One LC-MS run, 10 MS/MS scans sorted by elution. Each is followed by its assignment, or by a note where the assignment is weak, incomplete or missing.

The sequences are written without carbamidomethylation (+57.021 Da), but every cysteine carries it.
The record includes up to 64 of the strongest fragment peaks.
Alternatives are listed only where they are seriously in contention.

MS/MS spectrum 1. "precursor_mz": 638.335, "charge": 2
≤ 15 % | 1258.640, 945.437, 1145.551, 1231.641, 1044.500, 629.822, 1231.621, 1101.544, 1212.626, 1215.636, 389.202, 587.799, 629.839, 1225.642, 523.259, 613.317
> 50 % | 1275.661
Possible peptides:
#1 ITVGTREESQR 0.60
#2 something else 0.40
Explained peaks:
629.822	parent-NH3^2
945.437	y8-NH3
1044.500	y9-NH3
1101.544	b10
1145.551	y10-NH3
1275.661	parent

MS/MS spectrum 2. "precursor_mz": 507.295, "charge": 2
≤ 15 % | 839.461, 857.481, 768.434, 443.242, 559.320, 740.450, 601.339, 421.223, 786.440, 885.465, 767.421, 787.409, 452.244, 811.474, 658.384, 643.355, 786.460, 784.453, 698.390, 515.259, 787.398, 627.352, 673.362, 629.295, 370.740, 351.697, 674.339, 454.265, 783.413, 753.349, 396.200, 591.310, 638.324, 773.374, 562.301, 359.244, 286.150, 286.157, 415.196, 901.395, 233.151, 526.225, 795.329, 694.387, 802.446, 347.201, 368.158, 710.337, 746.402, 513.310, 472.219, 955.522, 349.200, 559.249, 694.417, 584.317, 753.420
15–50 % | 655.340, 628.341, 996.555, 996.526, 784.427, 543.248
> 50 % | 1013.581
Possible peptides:
#1 RAQVAELAR 0.99
Chemical formula: C42H76N16O13
Explained peaks:
359.244	y3
559.320	y5
627.352	a6
638.324	b6-NH3
655.340	b6
658.384	y6
768.434	b7
786.440	y7
811.474	a8
839.461	b8
857.481	y8
1013.581	parent

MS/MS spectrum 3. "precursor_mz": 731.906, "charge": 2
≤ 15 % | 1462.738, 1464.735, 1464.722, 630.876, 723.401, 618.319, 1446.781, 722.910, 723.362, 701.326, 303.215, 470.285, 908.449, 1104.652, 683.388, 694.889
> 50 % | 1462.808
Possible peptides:
#1 SDRVAKYNQLIR 0.60
#2 something else 0.40
Explained peaks:
630.876	y10^2
722.910	parent-H2O^2
723.401	parent-NH3^2
1104.652	y9
1462.808	parent

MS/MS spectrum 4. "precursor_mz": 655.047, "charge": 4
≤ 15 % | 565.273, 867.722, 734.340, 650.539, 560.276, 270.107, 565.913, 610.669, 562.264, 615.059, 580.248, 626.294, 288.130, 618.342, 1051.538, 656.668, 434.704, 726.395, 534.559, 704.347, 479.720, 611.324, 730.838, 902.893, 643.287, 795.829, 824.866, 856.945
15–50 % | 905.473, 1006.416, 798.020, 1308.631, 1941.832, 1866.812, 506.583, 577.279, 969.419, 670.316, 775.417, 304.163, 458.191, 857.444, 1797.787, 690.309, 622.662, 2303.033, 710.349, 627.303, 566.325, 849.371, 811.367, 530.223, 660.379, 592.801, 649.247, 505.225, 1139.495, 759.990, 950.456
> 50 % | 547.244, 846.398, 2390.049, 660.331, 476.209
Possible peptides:
#1 QVIDASHAEGKWTGMCGELAGDER 0.90
Chemical formula: C108H169N33O39S2
Explained peaks:
304.163	y2
458.191	y4-H2O
476.209	y4
530.223	y5-NH3
547.244	y5
560.276	b11-NH3^2
650.539	parent-H2O^4
660.331	y6
734.340	b7-NH3
824.866	y15-H2O^2
846.398	y8
1006.416	y9
1866.812	y17
2390.049	y22

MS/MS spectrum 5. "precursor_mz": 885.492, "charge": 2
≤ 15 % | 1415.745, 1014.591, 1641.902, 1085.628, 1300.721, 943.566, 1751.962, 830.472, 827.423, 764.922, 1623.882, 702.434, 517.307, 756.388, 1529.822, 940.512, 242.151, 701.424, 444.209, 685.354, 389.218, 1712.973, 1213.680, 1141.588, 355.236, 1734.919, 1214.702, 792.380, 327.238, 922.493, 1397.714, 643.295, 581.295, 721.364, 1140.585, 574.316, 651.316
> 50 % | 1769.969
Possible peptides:
#1 GALIDSQAAIEALKNQK 0.99
Chemical formula: C76H132N22O26
Explained peaks:
242.151	b3
327.238	a4
355.236	b4
389.218	y3
444.209	internal IDSQ
517.307	y4
685.354	b7
701.424	y6
756.388	b8
764.922	y14^2
827.423	b9
830.472	y7
922.493	b10-H2O
940.512	b10
943.566	y8
1014.591	y9
1085.628	y10
1140.585	b12
1141.588	b12 iso1
1213.680	y11
1300.721	y12
1397.714	y13-H2O
1415.745	y13
1623.882	b16
1641.902	y15
1712.973	y16
1769.969	parent

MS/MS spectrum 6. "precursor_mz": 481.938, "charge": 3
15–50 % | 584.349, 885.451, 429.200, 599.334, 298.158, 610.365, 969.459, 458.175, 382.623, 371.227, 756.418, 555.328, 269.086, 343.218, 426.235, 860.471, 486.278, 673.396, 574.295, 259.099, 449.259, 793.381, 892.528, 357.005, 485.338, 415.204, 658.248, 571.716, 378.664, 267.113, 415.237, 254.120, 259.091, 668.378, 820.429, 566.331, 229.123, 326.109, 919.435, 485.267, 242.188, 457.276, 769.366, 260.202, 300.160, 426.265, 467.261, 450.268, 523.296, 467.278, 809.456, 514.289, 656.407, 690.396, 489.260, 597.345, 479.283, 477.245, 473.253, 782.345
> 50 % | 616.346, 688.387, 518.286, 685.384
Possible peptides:
#1 GIDKAVTAAVEELK 0.90
Chemical formula: C63H110N16O22
Explained peaks:
242.188	y2-H2O
371.227	y3-H2O
429.200	internal AVEE
457.276	a5
467.261	b5-H2O
485.267	b5
518.286	y4
566.331	b6-H2O
584.349	b6
599.334	y5-H2O
685.384	b7
688.387	y6
756.418	b8
809.456	b9-H2O
860.471	y8

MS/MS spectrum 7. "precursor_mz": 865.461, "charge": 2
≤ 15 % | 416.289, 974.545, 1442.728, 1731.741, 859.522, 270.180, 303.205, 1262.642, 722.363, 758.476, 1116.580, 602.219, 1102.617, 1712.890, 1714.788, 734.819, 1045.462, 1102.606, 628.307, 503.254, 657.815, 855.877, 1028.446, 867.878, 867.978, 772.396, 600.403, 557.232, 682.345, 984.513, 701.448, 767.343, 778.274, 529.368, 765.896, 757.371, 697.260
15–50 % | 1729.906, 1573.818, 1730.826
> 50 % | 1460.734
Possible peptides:
#1 GVLPTCQDTGTAIIVGK 0.99
Chemical formula: C74H128N20O25S
Explained peaks:
270.180	b3
303.205	y3
416.289	y4
529.368	y5
600.403	y6
602.219	internal PTCQD
628.307	b6
682.345	y13^2
701.448	y7
722.363	y14-NH3^2
758.476	y8
859.522	y9
974.545	y10
1102.606	y11
1262.642	y12
1442.728	y14-H2O
1460.734	y14
1573.818	y15
1729.906	parent

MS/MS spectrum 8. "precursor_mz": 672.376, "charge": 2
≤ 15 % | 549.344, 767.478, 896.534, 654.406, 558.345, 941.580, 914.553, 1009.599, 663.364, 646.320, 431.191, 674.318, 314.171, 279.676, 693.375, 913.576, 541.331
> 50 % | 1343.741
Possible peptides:
#1 MDALELLINRR 0.90
Chemical formula: C57H102N18O17S
Explained peaks:
314.171	internal ALE
431.191	b4
541.331	y4-NH3
549.344	y9^2
558.345	y4
654.406	y5-NH3
663.364	parent-H2O^2
767.478	y6-NH3
896.534	y7-NH3
913.576	y7
1009.599	y8-NH3
1343.741	parent

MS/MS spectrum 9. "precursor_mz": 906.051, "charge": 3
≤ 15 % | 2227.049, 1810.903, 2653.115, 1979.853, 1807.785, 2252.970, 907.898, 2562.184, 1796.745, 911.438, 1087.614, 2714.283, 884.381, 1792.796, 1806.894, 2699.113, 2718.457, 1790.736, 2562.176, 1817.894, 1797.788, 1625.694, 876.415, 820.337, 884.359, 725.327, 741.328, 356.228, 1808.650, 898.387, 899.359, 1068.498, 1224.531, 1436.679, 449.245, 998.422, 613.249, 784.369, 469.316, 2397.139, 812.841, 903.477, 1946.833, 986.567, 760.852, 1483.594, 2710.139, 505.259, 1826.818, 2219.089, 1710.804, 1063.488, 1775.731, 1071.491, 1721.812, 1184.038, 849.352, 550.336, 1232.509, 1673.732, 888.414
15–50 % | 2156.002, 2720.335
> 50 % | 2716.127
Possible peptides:
#1 HMDDIISGEFSSGMM(ox)ADWANDDKK 0.45
#2 HMDDIISGEFSSGM(ox)MADWANDDKK 0.40
The doubt is over which residue is modified.
Explained peaks (first sequence):
505.259	y4
725.327	b6
876.415	y7
998.422	b9
1224.531	y22^2
1232.509	b11
2716.127	parent

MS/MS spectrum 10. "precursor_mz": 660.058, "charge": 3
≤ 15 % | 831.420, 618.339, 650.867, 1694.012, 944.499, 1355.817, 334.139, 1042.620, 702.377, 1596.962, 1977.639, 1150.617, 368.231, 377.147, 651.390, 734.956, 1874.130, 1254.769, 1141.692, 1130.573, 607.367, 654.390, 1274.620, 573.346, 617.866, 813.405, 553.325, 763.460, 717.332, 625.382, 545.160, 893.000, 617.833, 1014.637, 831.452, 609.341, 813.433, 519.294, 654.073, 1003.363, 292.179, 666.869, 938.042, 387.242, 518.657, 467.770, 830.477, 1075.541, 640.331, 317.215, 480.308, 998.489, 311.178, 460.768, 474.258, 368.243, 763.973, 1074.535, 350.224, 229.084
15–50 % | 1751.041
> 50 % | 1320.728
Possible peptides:
#1 NIGPAGLTIVIVREDLLGK 0.99
Chemical formula: C89H156N24O26
Explained peaks:
317.215	y3
654.390	parent-NH3^3
734.956	y13^2
763.460	y14^2
813.433	y7-NH3
830.477	y7
1042.620	y9
1141.692	y10
1254.769	y11
1355.817	y12
1596.962	y15
1694.012	y16
1751.041	y17

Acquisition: The study's record names Saccharomyces cerevisiae and Escherichia coli str. K-12 substr. W3110. Sample details: extract: newly synthesised protein eluate (amino acid-blocked streptavidin beads). The sample was digested using trypsin. Data were collected on Bruker Daltonics timsTOF series.